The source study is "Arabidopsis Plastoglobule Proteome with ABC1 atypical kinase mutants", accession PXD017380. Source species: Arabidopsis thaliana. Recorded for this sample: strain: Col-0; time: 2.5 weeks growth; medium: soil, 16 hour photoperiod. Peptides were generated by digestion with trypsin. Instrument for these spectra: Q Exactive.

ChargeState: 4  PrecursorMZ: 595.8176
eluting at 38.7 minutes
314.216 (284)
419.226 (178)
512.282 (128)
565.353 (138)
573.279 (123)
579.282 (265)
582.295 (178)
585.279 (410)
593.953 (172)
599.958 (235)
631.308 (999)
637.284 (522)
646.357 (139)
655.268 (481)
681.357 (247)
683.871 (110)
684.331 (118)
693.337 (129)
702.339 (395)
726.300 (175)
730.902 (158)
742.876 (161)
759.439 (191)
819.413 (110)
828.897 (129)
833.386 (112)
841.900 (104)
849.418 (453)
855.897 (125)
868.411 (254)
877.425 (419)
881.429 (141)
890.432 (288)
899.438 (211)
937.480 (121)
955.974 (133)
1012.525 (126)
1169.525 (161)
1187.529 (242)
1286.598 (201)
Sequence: GVSLLLPTDVVVADKFAPDANSK plus an aluminium ion in place of three protons (+23.958 Da), site not determined
Confidence: 40%
Lower-ranked matches: nothing close
Neutral mass: 2379.241 Da
Ions assigned:
314.216 (284) = unassigned
419.226 (178) = y(4)
512.282 (128) = unassigned
565.353 (138) = unassigned
573.279 (123) = y(11)-H2O^2
579.282 (265) = unassigned
582.295 (178) = y(11)^2
585.279 (410) = unassigned
593.953 (172) = unassigned
599.958 (235) = y(17)^3
631.308 (999) = y(6)
637.284 (522) = unassigned
646.357 (139) = unassigned
655.268 (481) = unassigned
681.357 (247) = y(13)^2
683.871 (110) = unassigned
684.331 (118) = y(7)-H2O
693.337 (129) = unassigned
702.339 (395) = y(7)
726.300 (175) = unassigned
730.902 (158) = y(14)^2
742.876 (161) = unassigned
759.439 (191) = unassigned
819.413 (110) = unassigned
828.897 (129) = unassigned
833.386 (112) = unassigned
841.900 (104) = y(16)-H2O^2
849.418 (453) = y(8)
855.897 (125) = unassigned
868.411 (254) = unassigned
877.425 (419) = unassigned
881.429 (141) = unassigned
890.432 (288) = y(17)-H2O^2
899.438 (211) = y(17)^2
937.480 (121) = unassigned
955.974 (133) = y(18)^2
1012.525 (126) = y(19)^2
1169.525 (161) = unassigned
1187.529 (242) = unassigned
1286.598 (201) = unassigned